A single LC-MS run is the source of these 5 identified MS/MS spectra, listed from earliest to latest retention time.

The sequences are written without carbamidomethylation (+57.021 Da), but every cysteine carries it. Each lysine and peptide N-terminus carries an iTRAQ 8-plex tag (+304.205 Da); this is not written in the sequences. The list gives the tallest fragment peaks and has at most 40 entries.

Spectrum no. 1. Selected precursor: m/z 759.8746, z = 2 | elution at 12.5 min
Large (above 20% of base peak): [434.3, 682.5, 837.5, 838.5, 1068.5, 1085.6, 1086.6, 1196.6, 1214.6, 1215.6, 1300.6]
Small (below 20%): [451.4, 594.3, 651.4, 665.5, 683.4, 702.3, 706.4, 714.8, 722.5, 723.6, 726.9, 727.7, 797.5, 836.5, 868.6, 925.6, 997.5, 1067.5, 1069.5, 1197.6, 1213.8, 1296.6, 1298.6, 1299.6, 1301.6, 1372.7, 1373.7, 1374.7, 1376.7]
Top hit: ECGADCAK - 99%
Precursor mass error: -5.3 ppm; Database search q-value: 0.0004
Explained peaks:
ion	m/z
b5	837.5
y3	682.5
y7	1085.6
b1	434.3
b7	1068.5
b5 13C	838.5
y7 13C	1086.6
y1	451.4
b4	722.5
y6	925.6
y3 13C	683.4
b7 13C	1069.5
b2	594.3
y4	797.5
b6	997.5
y3-NH3	665.5
b3	651.4
y5	868.6
y7-H2O	1067.5

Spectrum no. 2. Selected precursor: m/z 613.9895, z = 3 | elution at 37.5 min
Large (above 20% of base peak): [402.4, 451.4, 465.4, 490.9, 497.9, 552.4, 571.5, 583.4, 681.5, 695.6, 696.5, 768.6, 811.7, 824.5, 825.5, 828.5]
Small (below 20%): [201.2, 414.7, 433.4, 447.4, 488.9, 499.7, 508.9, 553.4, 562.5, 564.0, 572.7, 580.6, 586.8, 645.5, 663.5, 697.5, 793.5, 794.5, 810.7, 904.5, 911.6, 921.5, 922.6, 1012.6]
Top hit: DYIQSTM[+15.9949]ETK - 99%
Precursor mass error: -4.3 ppm; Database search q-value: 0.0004
Explained peaks:
ion	m/z
b4	824.5
y1	451.4
y2	552.4
y3	681.5
b3	696.5
b9++	695.6
b7-H2O++	571.5
b4 13C	825.5
b2	583.4
y4	828.5
b6-H2O++	497.9
y5++	465.4
b5	911.6
b6	1012.6
y3-H2O	663.5
b7++	580.6
y6++	508.9
y1-H2O	433.4
y2 13C	553.4
y4++	414.7
y7-H2O++	564.0
b5-H2O++	447.4
b3 13C	697.5

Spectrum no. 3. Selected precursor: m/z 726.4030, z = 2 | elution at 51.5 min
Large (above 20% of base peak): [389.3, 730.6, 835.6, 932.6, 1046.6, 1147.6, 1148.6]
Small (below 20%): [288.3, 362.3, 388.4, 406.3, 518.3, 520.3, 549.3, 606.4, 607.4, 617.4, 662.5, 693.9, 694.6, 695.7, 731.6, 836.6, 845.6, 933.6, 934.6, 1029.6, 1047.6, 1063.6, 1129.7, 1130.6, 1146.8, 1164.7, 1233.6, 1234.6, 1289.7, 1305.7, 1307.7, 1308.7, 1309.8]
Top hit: TNSDIVETLR - 99%
Precursor mass error: -1.4 ppm; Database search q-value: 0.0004
Explained peaks:
ion	m/z
b8-NH3	1147.6
y6	730.6
b8-NH3 13C	1148.6
y9	1046.6
b5	835.6
y8	932.6
y3	389.3
b6	934.6
y5	617.4
b7	1063.6
y9 13C	1047.6
y6 13C	731.6
b8-H2O	1146.8
a4	694.6
b3	607.4
y4	518.3
y7	845.6
b2	520.3
y2	288.3
y8 13C	933.6
y9-NH3	1029.6
b8	1164.7
b1	406.3
b5 13C	836.6

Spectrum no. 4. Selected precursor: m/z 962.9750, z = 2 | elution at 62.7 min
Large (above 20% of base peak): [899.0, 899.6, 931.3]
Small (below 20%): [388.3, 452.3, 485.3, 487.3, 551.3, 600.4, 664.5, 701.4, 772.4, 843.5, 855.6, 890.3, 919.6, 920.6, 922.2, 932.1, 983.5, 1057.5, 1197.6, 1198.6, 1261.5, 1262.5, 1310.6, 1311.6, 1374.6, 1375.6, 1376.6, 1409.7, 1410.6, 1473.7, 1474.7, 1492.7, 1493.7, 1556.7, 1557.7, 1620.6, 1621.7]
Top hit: M[+15.9949]VIGM[+15.9949]DVAASEFYR - 90%
Precursor mass error: -1.2 ppm; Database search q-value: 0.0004
Explained peaks:
ion	m/z
y11	1261.5
b1	452.3
b3	664.5
b2	551.3
y11 13C	1262.5
y7	843.5
y12	1374.6
b10	1311.6
y6	772.4
y13	1473.7
y3	485.3
y12 13C	1375.6
y13 13C	1474.7
b6	983.5

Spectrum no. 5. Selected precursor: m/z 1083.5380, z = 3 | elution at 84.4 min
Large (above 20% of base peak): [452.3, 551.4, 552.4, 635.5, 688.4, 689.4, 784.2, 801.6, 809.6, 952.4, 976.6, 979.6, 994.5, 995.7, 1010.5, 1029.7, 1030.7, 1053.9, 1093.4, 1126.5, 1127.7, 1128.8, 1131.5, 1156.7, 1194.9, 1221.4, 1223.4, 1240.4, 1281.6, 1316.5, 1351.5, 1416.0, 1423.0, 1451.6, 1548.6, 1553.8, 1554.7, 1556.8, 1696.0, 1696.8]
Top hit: GQGVYLGM[+15.9949]PGCLPAYDALAGQFIEASSR - 90%
Precursor mass error: -0.8 ppm; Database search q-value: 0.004
Explained peaks:
ion	m/z
b8	1126.5
y25++	1351.5
y9	994.5
y9 13C	995.7
y16	1696.0
b12	1553.8
y16 13C	1696.8
y7 or b5	809.6
b20++	1156.7
y9-H2O or y18-NH3++	976.6
b9	1223.4
b7	979.6

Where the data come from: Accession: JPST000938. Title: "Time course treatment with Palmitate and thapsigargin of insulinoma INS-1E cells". Origin (species): Rattus rattus. Experimental condition: material: INS-1E insulinoma cells; strain: INS-1E. The protease here was trypsin. Acquired on LTQ Orbitrap Velos with CID. Fragment masses are of low resolution, good to about 0.5 m/z.